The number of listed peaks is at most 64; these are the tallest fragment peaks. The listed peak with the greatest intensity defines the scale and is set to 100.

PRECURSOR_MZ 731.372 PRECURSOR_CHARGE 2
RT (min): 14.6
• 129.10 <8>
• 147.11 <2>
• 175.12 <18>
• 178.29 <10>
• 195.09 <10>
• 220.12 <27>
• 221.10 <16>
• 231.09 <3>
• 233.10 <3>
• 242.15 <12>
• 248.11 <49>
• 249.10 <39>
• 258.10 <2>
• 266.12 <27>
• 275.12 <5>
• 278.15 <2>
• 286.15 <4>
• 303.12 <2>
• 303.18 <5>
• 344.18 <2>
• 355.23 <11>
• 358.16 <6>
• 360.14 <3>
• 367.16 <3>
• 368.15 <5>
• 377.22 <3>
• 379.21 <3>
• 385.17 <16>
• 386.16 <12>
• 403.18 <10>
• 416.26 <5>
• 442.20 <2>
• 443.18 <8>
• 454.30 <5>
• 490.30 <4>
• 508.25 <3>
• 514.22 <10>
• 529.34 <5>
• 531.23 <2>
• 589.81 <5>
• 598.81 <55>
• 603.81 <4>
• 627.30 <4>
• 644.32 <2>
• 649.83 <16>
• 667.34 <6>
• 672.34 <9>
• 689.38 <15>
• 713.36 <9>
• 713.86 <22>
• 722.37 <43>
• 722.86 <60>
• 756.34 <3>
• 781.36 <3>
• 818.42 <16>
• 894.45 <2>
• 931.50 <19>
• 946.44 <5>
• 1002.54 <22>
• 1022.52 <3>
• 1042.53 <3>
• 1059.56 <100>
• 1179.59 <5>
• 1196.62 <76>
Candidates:
- QHHGALEC[Carbamidomethyl]LLQR (prob. 99%)
Modifications: carbamidomethylation on C8
Molecular formula: C61H100N22O18S
Theoretical neutral mass: 1460.7307 Da
Species: Mus musculus
Labelled peaks:
175.12  y1
195.09  int HG
242.15  int LQ
248.11  b2-H2O
249.10  b2-NH3
266.12  b2
275.12  int HH
286.15  y2-NH3
303.18  y2
355.23  int LLQ
379.21  int HGAL
385.17  b3-H2O
386.16  b3-NH3
403.18  b3
416.26  y3
442.20  b4-H2O
443.18  b4-NH3
514.22  b5-NH3
529.34  y4
589.81  y10-H2O++
598.81  y10++
627.30  b6-NH3
667.34  y11++
689.38  y5
722.37  precursor-H2O++
722.86  precursor-NH3++
756.34  b7-NH3
818.42  y6
931.50  y7
1002.54  y8
1042.53  y9-NH3
1059.56  y9
1179.59  y10-NH3
1196.62  y10

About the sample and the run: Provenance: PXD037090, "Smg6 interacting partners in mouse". The biological material was derived from Mus musculus. Sample details: material: chromatoid body from testis; genotype: control (Smg6 floxed, Ngn3-Cre negative); extract: DDX4 immunoprecipitation (chromatoid body isolation). Proteins were proteolysed with trypsin. Acquisition: HCD on LTQ Orbitrap Elite.